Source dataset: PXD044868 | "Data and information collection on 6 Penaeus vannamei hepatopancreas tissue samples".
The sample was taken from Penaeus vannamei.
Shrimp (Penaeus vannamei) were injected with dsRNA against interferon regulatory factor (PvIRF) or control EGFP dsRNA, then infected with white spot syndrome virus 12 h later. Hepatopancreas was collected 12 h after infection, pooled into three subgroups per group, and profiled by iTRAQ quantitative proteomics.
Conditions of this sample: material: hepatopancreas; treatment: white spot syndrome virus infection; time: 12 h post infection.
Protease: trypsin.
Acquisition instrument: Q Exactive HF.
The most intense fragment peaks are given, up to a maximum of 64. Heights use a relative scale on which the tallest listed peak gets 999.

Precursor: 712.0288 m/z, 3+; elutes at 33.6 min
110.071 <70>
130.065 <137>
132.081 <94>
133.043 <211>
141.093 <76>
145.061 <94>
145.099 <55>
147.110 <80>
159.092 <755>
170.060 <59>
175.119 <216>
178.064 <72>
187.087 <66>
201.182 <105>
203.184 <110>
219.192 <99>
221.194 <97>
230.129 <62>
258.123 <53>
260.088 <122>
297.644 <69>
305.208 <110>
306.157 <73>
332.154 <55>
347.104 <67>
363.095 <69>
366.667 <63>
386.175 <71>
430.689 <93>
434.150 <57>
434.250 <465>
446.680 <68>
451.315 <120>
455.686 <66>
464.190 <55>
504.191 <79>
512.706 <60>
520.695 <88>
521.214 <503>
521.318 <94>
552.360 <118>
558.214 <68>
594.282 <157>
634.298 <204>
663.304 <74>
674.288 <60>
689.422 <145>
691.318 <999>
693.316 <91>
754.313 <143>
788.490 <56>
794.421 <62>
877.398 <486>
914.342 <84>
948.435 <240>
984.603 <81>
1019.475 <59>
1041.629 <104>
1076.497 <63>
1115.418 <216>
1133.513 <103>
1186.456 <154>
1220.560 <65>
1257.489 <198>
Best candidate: SGDSSLSC(cam)DALGPVVHTK(itraq8) [90%]
Monoisotopic mass: 2133.0679 Da
Explained intensity: 16%
Cleavages seen: 10 of 17
Order not fixed by the main ion series: S1-G2, S7-L11, P13-V14
What each peak is:
110.071 <70> immonium H
130.065 <137> ?
132.081 <94> ?
133.043 <211> immonium C(cam)
141.093 <76> ?
145.061 <94> b2
145.099 <55> ?
147.110 <80> ?
159.092 <755> ?
170.060 <59> ?
175.119 <216> ?
178.064 <72> ?
187.087 <66> ?
201.182 <105> ?
203.184 <110> ?
219.192 <99> ?
221.194 <97> ?
230.129 <62> ?
258.123 <53> ?
260.088 <122> b3
297.644 <69> ?
305.208 <110> whole tag
306.157 <73> ?
332.154 <55> ?
347.104 <67> ?
363.095 <69> ?
366.667 <63> ?
386.175 <71> ?
430.689 <93> ?
434.150 <57> b5
434.250 <465> ?
446.680 <68> ?
451.315 <120> y1
455.686 <66> ?
464.190 <55> ?
504.191 <79> ?
512.706 <60> ?
520.695 <88> ?
521.214 <503> ?
521.318 <94> y7^2
552.360 <118> y2
558.214 <68> ?
594.282 <157> ?
634.298 <204> ?
663.304 <74> ?
674.288 <60> ?
689.422 <145> y3
691.318 <999> ?
693.316 <91> ?
754.313 <143> ?
788.490 <56> y4
794.421 <62> y12^2
877.398 <486> ?
914.342 <84> ?
948.435 <240> ?
984.603 <81> y6
1019.475 <59> ?
1041.629 <104> y7
1076.497 <63> ?
1115.418 <216> ?
1133.513 <103> ?
1186.456 <154> ?
1220.560 <65> ?
1257.489 <198> ?